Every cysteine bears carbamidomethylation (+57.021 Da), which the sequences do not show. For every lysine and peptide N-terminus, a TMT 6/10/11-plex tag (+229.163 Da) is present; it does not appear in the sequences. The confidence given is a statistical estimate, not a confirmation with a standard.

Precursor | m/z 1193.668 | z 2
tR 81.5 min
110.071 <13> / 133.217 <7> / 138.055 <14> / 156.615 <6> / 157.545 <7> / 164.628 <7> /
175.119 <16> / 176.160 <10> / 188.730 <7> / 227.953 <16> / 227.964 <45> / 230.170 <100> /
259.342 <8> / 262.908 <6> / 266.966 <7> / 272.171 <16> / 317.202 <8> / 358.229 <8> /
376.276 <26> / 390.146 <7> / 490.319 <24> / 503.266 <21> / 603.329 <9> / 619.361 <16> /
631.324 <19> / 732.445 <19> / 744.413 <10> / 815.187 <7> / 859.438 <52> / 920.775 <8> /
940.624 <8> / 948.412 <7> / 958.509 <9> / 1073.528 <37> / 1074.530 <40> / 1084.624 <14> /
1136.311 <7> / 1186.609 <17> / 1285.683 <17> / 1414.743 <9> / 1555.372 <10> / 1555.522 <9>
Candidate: SGEQLDVDLVQLQIENK (confidence 99%)
PTMs: only the fixed ones
Elemental formula: C98[13C]8H178N24[15N]2O35
Monoisotopic mass: 2385.3157 Da
Explained intensity: 62%
Bond coverage: 13 of 16
Protein match: Probable arginine--tRNA ligase, cytoplasmic (ArgRS, Q9VXN4)
Protein positions: 30-46
Protein's organism: Drosophila melanogaster
Neutral mass: 2385.321 Da
Order taken from the database: G2-E3, Q11-Q13
Matched peaks: 230.170 -> whole tag | 317.202 -> b1 | 376.276 -> y1 | 490.319 -> y2 | 503.266 -> b3 | 603.329 -> a4 | 619.361 -> y3 | 631.324 -> b4 | 732.445 -> y4 | 744.413 -> b5 | 859.438 -> b6 | 958.509 -> b7 | 1073.528 -> b8 | 1074.530 -> b8 13C | 1084.624 -> y7-NH3 | 1186.609 -> b9 | 1285.683 -> b10

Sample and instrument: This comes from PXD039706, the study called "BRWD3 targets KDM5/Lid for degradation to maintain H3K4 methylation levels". The sample material stems from Drosophila melanogaster. Sample details: material: embryos; time: 18-24 h after egg laying; extract: anti-HA immunoprecipitation; mixed conditions: BRWD3-HA IP and Oregon-R control IP, 3 replicates each. Digestion: trypsin. MS2 spectra: HCD, acquired on Orbitrap Fusion.